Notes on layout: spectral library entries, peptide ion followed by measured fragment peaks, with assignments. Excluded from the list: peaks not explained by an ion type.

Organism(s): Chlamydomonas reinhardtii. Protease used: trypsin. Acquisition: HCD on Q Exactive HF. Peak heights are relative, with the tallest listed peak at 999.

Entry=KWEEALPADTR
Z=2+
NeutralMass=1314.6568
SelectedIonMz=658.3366
#ProductMz;norm. int.;ion
158.093;70;y1-17
159.091;206;imm. W
175.119;395;y1
276.167;999;y2
298.154;139;b2-17
315.180;43;b2
444.220;69;b3
542.257;58;y5-17
559.283;278;y5
672.369;117;y6
743.401;167;y7
757.383;73;b6
872.442;160;y8
1001.493;322;y9
1040.502;89;b9
1187.580;196;y10
END
Probability: 0.99

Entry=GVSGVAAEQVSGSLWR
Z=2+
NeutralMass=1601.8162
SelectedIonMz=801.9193
#ProductMz;norm. int.;ion
101.071;202;imm. Q
102.055;105;imm. E
129.102;667;a2
157.097;344;b2
159.091;350;imm. W
175.119;822;y1
216.135;124;a3
226.119;361;b3-18
228.134;113;GVA internal
244.129;407;b3
283.140;480;b4-18
301.150;354;b4
315.167;221;QVS internal
361.195;166;y2
618.336;217;y5
705.367;587;y6
804.439;384;y7
932.500;487;y8
1061.545;596;y9
1132.574;668;y10
1203.614;999;y11
1341.684;104;y13-18
END
Probability: 0.99

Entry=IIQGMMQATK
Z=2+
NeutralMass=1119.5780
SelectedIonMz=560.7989
#ProductMz;norm. int.;ion
101.072;237;imm. Q
104.053;114;imm. M
129.102;195;y1-18
130.087;93;y1-17
147.113;202;y1
158.092;22;QG-28 internal
172.107;21;QA-28 internal
186.087;39;QG internal
199.181;999;a2
200.103;41;QA internal
227.176;172;b2
230.149;25;y2-18
242.150;81;IQ internal
248.161;124;y2
260.106;95;MQ internal
299.171;17;IQG internal
301.150;24;QAT internal
301.186;29;y3-18
317.129;64;QGM internal
319.198;193;y3
320.110;22;GMM internal
331.142;32;MQA internal
355.232;26;b3
391.147;20;MMQ internal
429.246;53;y4-18
430.230;81;y4-17
438.706;195;y8-18(2+)
447.255;135;y4
448.168;55;QGMM internal
578.297;127;y5
709.335;57;y6
766.359;323;y7
876.408;93;y8-18
877.395;287;y8-17
894.421;178;y8
1007.492;36;y9
END
Probability: 0.99

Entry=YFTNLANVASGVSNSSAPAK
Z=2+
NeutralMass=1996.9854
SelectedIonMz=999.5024
#ProductMz;norm. int.;ion
120.081;213;imm. F
129.102;129;y1-18
130.086;62;y1-17
136.076;363;imm. Y
141.102;73;AP-28 internal
147.113;218;y1
169.097;95;AP internal
186.087;42;AN internal
198.088;58;TN-18 internal
200.140;112;y2-18
214.119;56;NV internal
216.098;340;TN internal
218.150;114;y2
228.134;161;NL internal
249.123;68;FT internal
283.144;519;a2
285.154;71;ANV internal
297.191;95;y3-18
299.171;104;NLA internal
311.139;342;b2
311.171;44;TNL-18 internal
315.203;999;y3
329.182;235;TNL internal
345.156;57;FTN-18 internal
363.169;99;FTN internal
386.240;236;y4
394.176;104;b3-18
400.222;69;TNLA internal
412.187;125;b3
473.273;121;y5
476.253;85;FTNL internal
498.237;50;a4
508.219;102;b4-18
526.229;88;b4
560.305;202;y6
611.321;88;a5
621.305;43;b5-18
622.290;103;b5-17
639.314;176;b5
674.351;96;y7
692.341;51;b6-18
693.329;119;b6-17
710.349;97;b6
761.378;350;y8
807.369;79;b7-17
824.391;50;b7
860.444;73;y9
906.442;75;b8-17
917.469;211;y10
923.462;61;b8
924.461;69;b8 13C
1004.501;355;y11
1057.525;52;y12-18
1058.524;63;y12-18 13C
1075.538;633;y12
1076.539;770;y12 13C
1174.605;155;y13
1175.607;201;y13 13C
1271.628;42;y14-17
1272.632;46;y14-17 13C
1288.650;229;y14
1342.672;49;y15-17
1343.667;52;y15-17 13C
1359.687;222;y15
END
Probability: 0.99

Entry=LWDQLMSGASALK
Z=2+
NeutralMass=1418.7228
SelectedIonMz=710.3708
#ProductMz;norm. int.;ion
101.071;336;imm. Q
129.102;360;y1-18
130.086;145;y1-17
147.113;291;y1
159.092;999;imm. W
260.198;127;y2
300.171;496;b2
331.234;88;y3
415.197;254;b3
418.266;200;y4
546.326;159;y6
633.359;360;y7
764.395;473;y8
877.485;206;y9
988.508;102;y10-17
1005.541;104;y10
1120.571;448;y11
END
Probability: 0.99

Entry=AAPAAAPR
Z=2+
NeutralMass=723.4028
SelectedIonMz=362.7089
#ProductMz;norm. int.;ion
112.087;122;imm. R-17
115.087;288;a2
143.081;164;b2
157.109;34;y1-18
158.092;164;y1-17
175.119;750;y1
240.135;98;b3
255.145;199;y2-17
272.171;133;y2
291.671;676;y6(2+)
343.209;97;y3
414.245;755;y4
485.284;999;y5
565.309;65;y6-17
582.336;281;y6
END
Probability: 0.99